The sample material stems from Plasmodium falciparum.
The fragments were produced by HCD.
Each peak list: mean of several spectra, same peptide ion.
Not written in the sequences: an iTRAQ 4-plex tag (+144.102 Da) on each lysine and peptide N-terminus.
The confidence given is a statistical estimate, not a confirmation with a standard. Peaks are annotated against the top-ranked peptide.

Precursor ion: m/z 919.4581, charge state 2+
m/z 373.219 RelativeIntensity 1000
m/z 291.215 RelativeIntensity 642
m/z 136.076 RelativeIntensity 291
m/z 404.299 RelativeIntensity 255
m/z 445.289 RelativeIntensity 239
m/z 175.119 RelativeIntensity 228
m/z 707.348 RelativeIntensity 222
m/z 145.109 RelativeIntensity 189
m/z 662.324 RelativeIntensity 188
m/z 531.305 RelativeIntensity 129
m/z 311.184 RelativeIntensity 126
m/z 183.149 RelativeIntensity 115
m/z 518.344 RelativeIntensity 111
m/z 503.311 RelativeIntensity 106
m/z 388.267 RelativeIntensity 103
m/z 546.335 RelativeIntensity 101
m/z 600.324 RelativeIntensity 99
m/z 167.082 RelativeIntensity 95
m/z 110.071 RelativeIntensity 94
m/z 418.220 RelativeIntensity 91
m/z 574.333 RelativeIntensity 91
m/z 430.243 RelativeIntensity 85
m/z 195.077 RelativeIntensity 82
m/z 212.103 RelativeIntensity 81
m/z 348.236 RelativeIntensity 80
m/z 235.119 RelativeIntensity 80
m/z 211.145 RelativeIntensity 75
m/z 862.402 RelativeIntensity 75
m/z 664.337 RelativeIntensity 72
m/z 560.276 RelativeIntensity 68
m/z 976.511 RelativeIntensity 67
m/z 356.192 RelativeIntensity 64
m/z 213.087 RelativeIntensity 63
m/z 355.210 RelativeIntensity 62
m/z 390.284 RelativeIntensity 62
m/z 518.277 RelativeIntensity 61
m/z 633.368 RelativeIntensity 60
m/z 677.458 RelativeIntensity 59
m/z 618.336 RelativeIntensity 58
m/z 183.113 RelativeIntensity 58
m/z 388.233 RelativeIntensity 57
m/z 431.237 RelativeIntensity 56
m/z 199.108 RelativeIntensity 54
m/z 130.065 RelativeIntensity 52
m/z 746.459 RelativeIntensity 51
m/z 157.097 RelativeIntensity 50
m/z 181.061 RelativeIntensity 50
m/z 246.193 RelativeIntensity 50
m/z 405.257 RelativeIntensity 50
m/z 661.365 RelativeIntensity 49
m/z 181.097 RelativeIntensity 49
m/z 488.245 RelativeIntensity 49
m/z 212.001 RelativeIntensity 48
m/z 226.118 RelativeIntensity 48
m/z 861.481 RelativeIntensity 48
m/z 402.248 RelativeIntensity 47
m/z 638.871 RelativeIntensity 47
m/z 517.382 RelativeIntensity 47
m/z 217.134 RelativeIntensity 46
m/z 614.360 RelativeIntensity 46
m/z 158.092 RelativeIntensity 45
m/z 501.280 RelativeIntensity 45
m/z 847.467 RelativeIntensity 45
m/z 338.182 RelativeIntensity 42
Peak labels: 175.119 y1; 373.219 y3; 488.245 y4; 847.467 y7; 976.511 y8; 418.220 b2; 531.305 b3; 618.336 b4; 862.402 b6; 158.092 y1-17; 355.210 y3-18; 356.192 y3-17; 600.324 b4-18; 503.311 a3; 145.109 tag ion
Ranked matches:
1. SWLSEDEFVLDPTR 0.99
Matched intensity: 33%
Backbone bonds with an ion: 8 of 13